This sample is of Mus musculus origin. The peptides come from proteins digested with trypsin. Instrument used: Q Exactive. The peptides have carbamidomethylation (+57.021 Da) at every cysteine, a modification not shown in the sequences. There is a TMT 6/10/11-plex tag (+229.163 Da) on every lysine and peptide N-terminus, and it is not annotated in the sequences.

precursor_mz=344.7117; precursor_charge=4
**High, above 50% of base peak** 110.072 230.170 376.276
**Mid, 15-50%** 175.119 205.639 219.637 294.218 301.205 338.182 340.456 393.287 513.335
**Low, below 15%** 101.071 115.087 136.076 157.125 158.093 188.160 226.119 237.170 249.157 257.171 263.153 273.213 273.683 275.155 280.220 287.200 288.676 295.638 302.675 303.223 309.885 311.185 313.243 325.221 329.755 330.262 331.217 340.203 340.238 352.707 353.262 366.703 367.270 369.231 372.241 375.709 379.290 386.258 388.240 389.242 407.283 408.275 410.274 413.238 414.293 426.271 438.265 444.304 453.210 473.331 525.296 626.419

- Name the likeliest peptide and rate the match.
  {"AHSPQIHK": 0.99}

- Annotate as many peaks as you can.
  101.07 -> imm(Q); 110.07 -> imm(H); 219.64 -> b2++; 226.12 -> internal PQ; 230.17 -> whole tag; 257.17 -> y2++; 263.15 -> b3++; 273.21 -> a1; 301.21 -> b1; 302.68 -> b4-H2O++; 340.46 -> precursor-NH3++++; 366.70 -> b5-H2O++; 369.23 -> y4-NH3++; 375.71 -> b5++; 376.28 -> y1; 410.27 -> a2; 426.27 -> y5++; 438.27 -> b2; 513.34 -> y2; 525.30 -> b3; 626.42 -> y3

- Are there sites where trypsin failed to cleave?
  No missed sites.

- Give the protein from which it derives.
  Large ribosomal subunit protein uL30m (Mrpl30, Q9D7N6), residues 94 to 101.

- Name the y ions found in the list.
  y1, y2, y3 and y5.

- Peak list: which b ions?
  b1, b2, b3 and b5.